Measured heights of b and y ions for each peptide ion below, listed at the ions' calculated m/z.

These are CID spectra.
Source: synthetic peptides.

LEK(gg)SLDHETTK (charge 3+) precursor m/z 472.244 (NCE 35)
147.1128 [1] = y1
243.1339 [15] = b2
248.1605 [1] = y2
308.1585 [22] = y5 2+
349.2082 [4] = y3
365.6719 [5] = y6 2+
422.2140 [3] = y7 2+
465.7300 [9] = y8 2+
478.2508 [3] = y4
485.2718 [6] = b3
533.7618 [4] = b8 2+
572.3038 [1] = b4
584.2856 [2] = b9 2+
586.7990 [100] = y9 2+
615.3097 [8] = y5
634.8095 [9] = b10 2+
651.3203 [65] = y10 2+
685.3879 [1] = b5
730.3366 [4] = y6
800.4149 [4] = b6
843.4207 [1] = y7
930.4527 [1] = y8

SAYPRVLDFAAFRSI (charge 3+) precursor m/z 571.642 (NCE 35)
219.1339 [5] = y2
297.1739 [7] = y5 2+
322.1397 [8] = b3
332.6925 [9] = y6 2+
375.2350 [12] = y3
394.2267 [3] = b7 2+
406.2267 [8] = y7 2+
451.7402 [6] = b8 2+
463.7402 [2] = y8 2+
522.3035 [67] = y4
525.2744 [19] = b9 2+
560.7929 [28] = b10 2+
593.3406 [85] = y5
596.3115 [63] = b11 2+
647.8669 [2] = y11 2+
664.3777 [23] = y6
669.8457 [11] = b12 2+
674.3621 [2] = b6
696.3933 [100] = y12 2+
747.8962 [40] = b13 2+
777.9250 [73] = y13 2+
787.4461 [4] = b7
791.4122 [20] = b14 2+
811.4461 [5] = y7
813.4435 [2] = y14 2+
902.4730 [9] = b8
926.4730 [4] = y8
1049.5415 [6] = b9
1120.5786 [3] = b10

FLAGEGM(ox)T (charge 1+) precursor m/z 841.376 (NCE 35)
261.1598 [2] = b2
267.1009 [1] = y2
324.1224 [6] = y3
332.1969 [3] = b3
389.2183 [3] = b4
453.1650 [4] = y4
510.1864 [38] = y5
518.2609 [34] = b5
575.2824 [18] = b6
581.2236 [100] = y6
694.3076 [20] = y7
722.3178 [63] = b7

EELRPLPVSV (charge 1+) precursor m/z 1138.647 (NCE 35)
401.2395 [4] = y4
528.2776 [6] = b4
611.3763 [4] = y6
738.4145 [2] = b6
767.4774 [1] = y7
880.5615 [100] = y8
934.5356 [2] = b8
1009.6041 [13] = y9
1021.5677 [14] = b9

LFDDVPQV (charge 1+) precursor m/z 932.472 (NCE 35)
343.1976 [100] = y3
442.2660 [2] = y4
590.2820 [17] = b5
687.3348 [2] = b6
815.3934 [10] = b7

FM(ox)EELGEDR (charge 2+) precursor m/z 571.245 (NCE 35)
175.1190 [3] = y1
290.1459 [11] = y2
295.1111 [22] = b2
419.1885 [5] = y3
424.1537 [11] = b3
476.2100 [47] = y4
497.7109 [14] = y8 2+
553.1963 [23] = b4
589.2940 [28] = y5
666.2803 [12] = b5
718.3366 [24] = y6
723.3018 [2] = b6
847.3792 [100] = y7
852.3444 [5] = b7
967.3713 [4] = b8
994.4146 [3] = y8

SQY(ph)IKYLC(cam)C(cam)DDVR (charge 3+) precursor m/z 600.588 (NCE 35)
175.1190 [1] = y1
216.0979 [12] = b2
274.1874 [26] = y2
332.6396 [2] = y5 2+
389.2143 [5] = y3
412.6549 [6] = y6 2+
432.1886 [2] = b6 2+
459.1275 [14] = b3
469.1969 [4] = y7 2+
488.7306 [2] = b7 2+
504.2412 [7] = y4
550.7286 [23] = y8 2+
568.7460 [14] = b8 2+
572.2116 [40] = b4
614.7761 [9] = y9 2+
648.7613 [2] = b9 2+
664.2719 [16] = y5
671.3181 [34] = y10 2+
700.3066 [2] = b5
706.2747 [4] = b10 2+
763.7882 [14] = b11 2+
792.8329 [100] = y11 2+
813.3224 [1] = b12 2+
824.3026 [11] = y6
856.8622 [2] = y12 2+
863.3699 [3] = b6
937.3866 [3] = y7
976.4540 [3] = b7
1100.4500 [3] = y8